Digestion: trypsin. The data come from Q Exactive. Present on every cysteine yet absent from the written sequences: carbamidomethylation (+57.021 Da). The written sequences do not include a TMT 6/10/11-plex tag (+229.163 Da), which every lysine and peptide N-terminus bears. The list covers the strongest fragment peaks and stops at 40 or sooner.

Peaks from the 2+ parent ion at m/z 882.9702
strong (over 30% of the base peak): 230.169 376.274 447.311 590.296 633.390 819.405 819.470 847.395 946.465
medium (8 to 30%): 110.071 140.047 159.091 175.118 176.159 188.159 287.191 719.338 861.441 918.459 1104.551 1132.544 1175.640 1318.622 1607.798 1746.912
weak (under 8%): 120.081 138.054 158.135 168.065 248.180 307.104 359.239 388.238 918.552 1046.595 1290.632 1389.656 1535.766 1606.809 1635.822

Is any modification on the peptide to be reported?
Modifications to report: none.

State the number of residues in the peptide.
Residues: 11.

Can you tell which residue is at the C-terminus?
K, lysine.

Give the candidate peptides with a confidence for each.
GTSDEQVWWAK
How sure: 0.99
Next best: -

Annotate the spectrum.
159.091 (imm W), 230.169 (tag ion), 287.191 (b1), 376.274 (y1), 388.238 (b2), 447.311 (y2), 590.296 (b4), 633.390 (y3), 719.338 (b5), 819.405 (a6), 819.470 (y4), 847.395 (b6), 946.465 (b7), 1046.595 (y6), 1104.551 (a8), 1132.544 (b8), 1175.640 (y7), 1290.632 (a9), 1318.622 (b9), 1389.656 (b10)

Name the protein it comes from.
Sidoreflexin (NEMVEDRAFT_v1g238491, A7RIC2), residues 64 to 74; number of other genes with the same peptide: 1.